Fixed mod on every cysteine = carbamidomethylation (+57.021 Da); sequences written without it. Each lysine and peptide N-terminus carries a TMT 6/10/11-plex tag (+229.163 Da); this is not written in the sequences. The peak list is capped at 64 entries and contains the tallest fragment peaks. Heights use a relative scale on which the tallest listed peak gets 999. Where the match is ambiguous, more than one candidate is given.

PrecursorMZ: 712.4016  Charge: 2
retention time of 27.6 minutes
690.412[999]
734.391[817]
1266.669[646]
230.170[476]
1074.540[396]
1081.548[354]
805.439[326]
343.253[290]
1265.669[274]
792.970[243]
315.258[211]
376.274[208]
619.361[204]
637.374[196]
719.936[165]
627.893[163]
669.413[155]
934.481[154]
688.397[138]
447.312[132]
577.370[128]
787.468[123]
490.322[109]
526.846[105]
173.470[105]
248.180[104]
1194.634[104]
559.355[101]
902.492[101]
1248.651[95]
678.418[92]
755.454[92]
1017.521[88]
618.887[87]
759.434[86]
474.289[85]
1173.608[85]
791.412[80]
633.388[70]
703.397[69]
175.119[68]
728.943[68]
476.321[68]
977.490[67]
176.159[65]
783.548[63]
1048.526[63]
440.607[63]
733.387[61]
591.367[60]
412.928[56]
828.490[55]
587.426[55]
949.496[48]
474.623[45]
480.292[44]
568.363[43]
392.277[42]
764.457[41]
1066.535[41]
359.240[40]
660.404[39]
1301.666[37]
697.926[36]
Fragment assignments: y1+ 376.274, y2+ 447.312, y3+ 633.388, y4+ 690.412, y5+ 805.439, y6+ 934.481, y7+ 1081.548, b1+ 343.253, b2+ 490.322, b3+ 619.361, b4+ 734.391, b5+ 791.412, b6+ 977.490, b7+ 1048.526, a1+ 315.258, a3+ 591.367, a6+ 949.496, parent-H2O++ 703.397, intact tag 230.170
Call: IFEDGWAK
Confidence in the match: confident, 99%
Modifications: only the fixed ones
Precursor error: -1.9 ppm
Bond coverage: 7 of 7
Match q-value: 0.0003
Taxon: Chaetomium thermophilum
Neutral mass: 1422.789 Da

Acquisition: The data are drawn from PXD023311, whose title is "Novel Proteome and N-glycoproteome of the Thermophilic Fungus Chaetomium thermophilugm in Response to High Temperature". The sample material stems from Thermochaetoides thermophila. Sample details: strain: CGMCC 3.17990; material: mycelium; medium: CCM medium; time: 3 days growth; temperature: 30, 50 and 55 °C mixed in one TMT set; fraction: 4. Digestion enzyme: trypsin. Fragmentation was carried out by HCD, with Q Exactive Plus as the instrument.